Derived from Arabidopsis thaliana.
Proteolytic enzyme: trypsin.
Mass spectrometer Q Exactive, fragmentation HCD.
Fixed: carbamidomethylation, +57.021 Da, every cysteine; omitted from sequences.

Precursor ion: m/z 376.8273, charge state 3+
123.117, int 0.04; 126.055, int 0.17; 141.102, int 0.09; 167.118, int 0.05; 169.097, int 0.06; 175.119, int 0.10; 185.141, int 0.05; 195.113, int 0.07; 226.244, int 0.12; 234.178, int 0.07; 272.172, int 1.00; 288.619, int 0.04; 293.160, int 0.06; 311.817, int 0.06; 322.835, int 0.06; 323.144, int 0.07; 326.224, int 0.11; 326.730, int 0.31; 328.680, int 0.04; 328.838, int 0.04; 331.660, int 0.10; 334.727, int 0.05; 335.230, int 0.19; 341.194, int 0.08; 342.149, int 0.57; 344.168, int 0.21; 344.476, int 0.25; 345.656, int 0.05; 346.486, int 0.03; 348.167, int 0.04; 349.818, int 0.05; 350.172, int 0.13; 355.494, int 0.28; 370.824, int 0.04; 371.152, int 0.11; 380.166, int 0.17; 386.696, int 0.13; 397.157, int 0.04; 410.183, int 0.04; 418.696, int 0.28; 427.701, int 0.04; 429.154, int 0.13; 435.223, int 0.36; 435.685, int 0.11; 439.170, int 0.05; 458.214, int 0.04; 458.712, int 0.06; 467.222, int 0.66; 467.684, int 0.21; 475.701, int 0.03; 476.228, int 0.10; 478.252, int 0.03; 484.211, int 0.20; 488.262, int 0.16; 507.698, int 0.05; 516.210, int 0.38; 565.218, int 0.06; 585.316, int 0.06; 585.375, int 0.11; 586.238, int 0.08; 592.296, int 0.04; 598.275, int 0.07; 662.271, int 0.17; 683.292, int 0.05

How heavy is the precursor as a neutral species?
Taking the proton mass 1.00728 off the m/z and then multiplying by 3 gives 1127.460 Da.

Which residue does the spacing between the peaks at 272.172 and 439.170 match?
Between the peaks lies a gap of 166.998, matching serine (S) with phosphorylation, for which the residue mass is 166.998.

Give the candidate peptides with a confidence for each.
PPPM[Oxidation]NHS[Phospho]PR - very strong

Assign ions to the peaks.
a2	167.118
y1	175.119
b2	195.113
y2	272.172
y4^2	288.619
y3-H3PO4	341.194
internal PPM[Oxidation]	342.149
precursor-H3PO4^3	344.168
y8^3	344.476
b6^2	345.656
precursor-CH4SO^3	355.494
precursor-H2O^3	370.824
precursor-NH3^3	371.152
b7-H3PO4^2	380.166
y7-H3PO4^2	418.696
b7^2	429.154
y7-CH4SO^2	435.685
y3	439.170
y8-H3PO4^2	467.222
y7^2	467.684
y4-H3PO4	478.252
y8-CH4SO^2	484.211
y8-NH3^2	507.698
y8^2	516.210
y5-H3PO4	592.296